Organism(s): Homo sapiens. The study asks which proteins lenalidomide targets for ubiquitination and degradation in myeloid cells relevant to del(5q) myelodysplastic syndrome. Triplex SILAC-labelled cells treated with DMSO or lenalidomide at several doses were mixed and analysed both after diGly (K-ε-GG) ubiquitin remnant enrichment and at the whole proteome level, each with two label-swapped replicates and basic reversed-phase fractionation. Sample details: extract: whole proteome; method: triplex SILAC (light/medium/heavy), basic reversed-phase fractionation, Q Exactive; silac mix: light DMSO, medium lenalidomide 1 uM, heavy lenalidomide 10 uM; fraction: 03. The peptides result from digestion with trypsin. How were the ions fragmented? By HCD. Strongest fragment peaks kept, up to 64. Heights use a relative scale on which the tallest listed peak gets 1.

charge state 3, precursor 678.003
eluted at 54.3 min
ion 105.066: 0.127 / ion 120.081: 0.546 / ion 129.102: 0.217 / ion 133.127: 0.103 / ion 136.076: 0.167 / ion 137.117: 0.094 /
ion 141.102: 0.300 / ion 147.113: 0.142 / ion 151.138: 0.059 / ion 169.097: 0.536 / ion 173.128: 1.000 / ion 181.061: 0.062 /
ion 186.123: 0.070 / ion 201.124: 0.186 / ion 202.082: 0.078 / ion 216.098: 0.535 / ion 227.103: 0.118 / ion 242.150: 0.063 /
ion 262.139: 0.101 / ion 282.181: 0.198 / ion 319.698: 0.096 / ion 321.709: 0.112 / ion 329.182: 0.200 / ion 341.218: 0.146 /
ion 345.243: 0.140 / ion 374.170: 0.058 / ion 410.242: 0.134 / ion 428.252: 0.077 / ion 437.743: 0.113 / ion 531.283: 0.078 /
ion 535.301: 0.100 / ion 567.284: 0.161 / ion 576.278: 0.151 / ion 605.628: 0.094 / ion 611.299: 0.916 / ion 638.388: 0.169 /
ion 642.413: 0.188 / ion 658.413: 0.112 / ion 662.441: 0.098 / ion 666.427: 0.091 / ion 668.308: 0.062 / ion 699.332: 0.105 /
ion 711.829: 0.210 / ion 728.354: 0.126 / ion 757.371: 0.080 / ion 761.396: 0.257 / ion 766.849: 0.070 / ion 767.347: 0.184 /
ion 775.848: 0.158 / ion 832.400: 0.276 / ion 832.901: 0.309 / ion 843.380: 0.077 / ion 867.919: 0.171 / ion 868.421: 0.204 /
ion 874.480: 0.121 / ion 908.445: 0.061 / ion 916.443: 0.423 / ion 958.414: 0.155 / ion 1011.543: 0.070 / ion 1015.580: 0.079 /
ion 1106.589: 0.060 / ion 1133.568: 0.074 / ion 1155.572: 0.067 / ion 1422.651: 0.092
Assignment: SIPALQSSDSGDLGKWQDK
ID confidence: very strong
Alternatives: -
PTMs: none
Calculated mass: 2030.9909 Da
Bond coverage: 11 of 18
Protein match: Zinc finger transcription factor Trps1 (TRPS1, Q9UHF7)
Taxon: Homo sapiens
Precursor neutral mass: 2030.987 Da
Residues the ladder does not order: S1-I2, L5-Q6, S8-D9, S10-D12, G14-K15, W16-Q17
Explained peaks: 129.102: y(1)-H2O | 147.113: y(1) | 173.128: a(2) | 201.124: b(2) | 262.139: y(2) | 282.181: int IPA | 329.182: int LQS | 410.242: int PALQ | 437.743: y(7)(2+) | 567.284: y(10)(2+) | 576.278: y(4) | 611.299: y(17)(3+) | 668.308: y(12)(2+) | 711.829: y(13)(2+) | 761.396: y(6) | 766.849: y(14)-H2O(2+) | 767.347: y(14)-NH3(2+) | 832.400: y(15)(2+) | 832.901: y(15)(2+) 13C | 867.919: y(16)(2+) | 868.421: y(16)(2+) 13C | 874.480: y(7) | 916.443: y(17)(2+) | 1133.568: y(10) | 1422.651: y(13)